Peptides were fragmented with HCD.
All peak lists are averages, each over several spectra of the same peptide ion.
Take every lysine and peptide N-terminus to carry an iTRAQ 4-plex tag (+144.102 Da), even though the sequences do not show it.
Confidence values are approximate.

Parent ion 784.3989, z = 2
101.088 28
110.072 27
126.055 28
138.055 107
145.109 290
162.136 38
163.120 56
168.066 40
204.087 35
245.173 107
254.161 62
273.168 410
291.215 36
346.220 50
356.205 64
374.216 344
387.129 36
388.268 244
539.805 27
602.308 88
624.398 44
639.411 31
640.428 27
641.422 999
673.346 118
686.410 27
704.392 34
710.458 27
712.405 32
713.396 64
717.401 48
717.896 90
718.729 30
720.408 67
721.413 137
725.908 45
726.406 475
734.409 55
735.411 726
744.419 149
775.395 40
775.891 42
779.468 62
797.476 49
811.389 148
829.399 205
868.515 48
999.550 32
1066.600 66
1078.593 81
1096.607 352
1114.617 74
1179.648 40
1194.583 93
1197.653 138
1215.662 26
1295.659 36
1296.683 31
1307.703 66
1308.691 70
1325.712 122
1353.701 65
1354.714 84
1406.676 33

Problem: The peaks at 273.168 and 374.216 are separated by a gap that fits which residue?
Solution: Gap: 101.048 | Match: threonine (T) | Residue mass: 101.048

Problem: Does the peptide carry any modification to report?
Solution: Yes. On the peptide: phosphorylation on S7.

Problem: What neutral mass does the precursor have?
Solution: The expression (m/z − 1.00728) × 2 evaluates to 1566.783 Da.

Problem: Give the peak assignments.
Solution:
tag ion	145.109
a1+	245.173
int. PR	254.161
b1+	273.168
y1+	291.215
a2+	346.220
b2-H2O+	356.205
b2+	374.216
y2+	388.268
b4+	602.308
y4-NH3+	624.398
y4+	641.422
b5+	673.346
precursor-H3PO4++	735.411
precursor-H2O++	775.395
precursor-NH3++	775.891
y6-H3PO4+	797.476
b7-H3PO4+	829.399
y7-H3PO4+	868.515
y8-H3PO4+	999.550
y9-H3PO4+	1096.607
y9+	1194.583
y10-H3PO4+	1197.653

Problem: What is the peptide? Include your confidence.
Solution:
1. QTPMASS[Phospho]PRPK | high, 95%

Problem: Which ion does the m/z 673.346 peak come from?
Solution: The ion observed at m/z 673.346 is b5+. It represents the first 5 residues (QTPMA), charge 1+.

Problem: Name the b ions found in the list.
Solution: b1, b2, b4 and b5.